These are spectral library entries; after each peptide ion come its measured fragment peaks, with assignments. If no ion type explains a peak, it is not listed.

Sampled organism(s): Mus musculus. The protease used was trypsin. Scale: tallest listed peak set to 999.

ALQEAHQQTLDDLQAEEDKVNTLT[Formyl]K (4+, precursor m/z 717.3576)
101.071	220	immonium Q
110.071	62	immonium H
129.102	179	y1-H2O
130.086	59	y1-NH3
147.113	111	y1
157.133	999	a2
185.129	272	b2
242.149	87	internal LQ
258.108	46	internal QE
258.144	116	y2-H2O
276.154	58	y2
313.186	66	b3
344.144	57	internal LDD
466.206	61	internal QEAH
602.805	47	y10++
604.332	81	y5
638.323	150	y11++
693.350	53	y12-H2O++
693.846	83	y12-NH3++
702.357	74	y12++
703.394	97	y6
758.898	52	y13++
785.385	84	y20+++
816.402	64	y14++
831.493	64	y7
852.078	52	y22+++
852.418	103	y22+++ isotope
873.922	124	y15++
894.765	61	y23+++
930.463	78	y16++
946.519	91	y8
980.990	47	y17++
1204.604	129	y10
1275.642	203	y11
P(correct): 90%